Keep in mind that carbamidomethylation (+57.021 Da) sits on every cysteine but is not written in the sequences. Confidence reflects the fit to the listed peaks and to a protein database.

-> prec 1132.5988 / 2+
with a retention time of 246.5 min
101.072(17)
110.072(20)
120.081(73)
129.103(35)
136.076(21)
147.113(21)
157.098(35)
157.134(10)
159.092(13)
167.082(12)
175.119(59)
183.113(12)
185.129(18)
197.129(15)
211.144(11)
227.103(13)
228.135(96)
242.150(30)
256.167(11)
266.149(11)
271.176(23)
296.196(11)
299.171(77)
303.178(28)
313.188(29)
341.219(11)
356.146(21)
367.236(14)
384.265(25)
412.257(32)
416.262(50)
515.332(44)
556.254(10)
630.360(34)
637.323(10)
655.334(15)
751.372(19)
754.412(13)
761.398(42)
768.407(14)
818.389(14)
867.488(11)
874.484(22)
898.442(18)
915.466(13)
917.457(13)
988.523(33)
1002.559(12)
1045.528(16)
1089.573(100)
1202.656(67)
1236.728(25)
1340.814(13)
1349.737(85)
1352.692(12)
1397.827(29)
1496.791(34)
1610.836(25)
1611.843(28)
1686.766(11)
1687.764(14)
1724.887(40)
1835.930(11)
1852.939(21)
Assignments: 175.119: y1; 303.178: y2; 416.262: y3; 515.332: y4; 630.360: y5; 761.398: y6; 874.484: y7; 988.523: y8; 1089.573: y9; 1202.656: y10; 1349.737: y11; 1496.791: y12; 1610.836: y13; 1724.887: y14; 1852.939: y15; 157.098: b2; 228.135: b3; 299.171: b4; 412.257: b5; 768.407: b8; 915.466: b9; 1835.930: y15-NH3; 751.372: b8-NH3; 898.442: b9-NH3; 129.103: a2; 271.176: a4; 157.134: int AL-CO; 185.129: int AL; 242.150: int LQ; 256.167: int AAL; 313.188: int ALQ; 341.219: int VLQ; 101.072: Q immonium; 120.081: F immonium; 1611.843: y13 M+1
Candidate peptides:
* GVAALQNNFFITNLMDVLQR (prob. 99%)
Modified residues: none
Molecular formula: C101H162N28O29S
Calculated mass: 2263.1783 Da
Protein: Tripartite motif-containing protein 2 (TRIM2, Q9C040)
Residues: 73-92
Protein's organism: Homo sapiens
Measured neutral mass: 2263.183 Da

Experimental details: The sample was prepared from Homo sapiens. Sample conditions: material: cells; extract: HLA class I bound peptides (immunoprecipitation); fraction: SCX fraction 3. These are HCD spectra.